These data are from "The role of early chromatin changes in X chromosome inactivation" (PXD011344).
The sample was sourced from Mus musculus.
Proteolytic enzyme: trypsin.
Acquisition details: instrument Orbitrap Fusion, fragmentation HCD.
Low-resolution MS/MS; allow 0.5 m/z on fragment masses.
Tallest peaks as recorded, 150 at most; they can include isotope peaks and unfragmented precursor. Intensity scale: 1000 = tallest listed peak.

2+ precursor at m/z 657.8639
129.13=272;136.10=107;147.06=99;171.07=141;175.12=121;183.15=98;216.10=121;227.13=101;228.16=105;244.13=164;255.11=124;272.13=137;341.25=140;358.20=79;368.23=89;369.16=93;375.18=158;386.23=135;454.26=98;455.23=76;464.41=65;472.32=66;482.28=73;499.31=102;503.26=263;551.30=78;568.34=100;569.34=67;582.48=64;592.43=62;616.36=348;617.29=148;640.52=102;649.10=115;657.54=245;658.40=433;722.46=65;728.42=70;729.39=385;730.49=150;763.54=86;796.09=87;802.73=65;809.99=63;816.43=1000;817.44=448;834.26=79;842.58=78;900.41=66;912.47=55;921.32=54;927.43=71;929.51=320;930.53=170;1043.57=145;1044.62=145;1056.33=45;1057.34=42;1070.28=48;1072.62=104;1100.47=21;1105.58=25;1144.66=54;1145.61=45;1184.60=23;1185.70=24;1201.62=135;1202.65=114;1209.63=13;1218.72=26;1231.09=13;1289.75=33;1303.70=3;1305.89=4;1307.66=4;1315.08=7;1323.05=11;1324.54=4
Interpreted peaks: 171.07: b2, 175.12: y1, 244.13: a3, 255.11: y2-NH3 or b3-NH3, 272.13: y2 or b3, 368.23: b4-H2O, 369.16: b4-NH3, 375.18: y3, 386.23: b4, 482.28: b5-NH3, 499.31: b5, 503.26: y4, 568.34: b6-H2O, 592.43: y11-H2O++, 616.36: y5, 617.29: y5 isotope, 649.10: precursor-H2O++, 729.39: y6, 730.49: y6 isotope, 816.43: y7, 817.44: y7 isotope, 929.51: y8, 930.53: y8 isotope, 1043.57: y9 or b10, 1144.66: y10, 1145.61: y10 isotope, 1184.60: y11-NH3, 1201.62: y11, 1202.65: y11 isotope
Match: IGTNLSLIQCPR
Probability: 99%
Modified residues: none
Molecular formula: C56H99N17O17S
Calculated mass: 1313.7126 Da
From protein: Mitochondrial fission regulator 1 (Mtfr1, Q99MB2)
Location: 40-51
Taxon: Mus musculus
Measured neutral mass: 1313.713 Da
Stretches of unproven order: T3-N4, C10-P11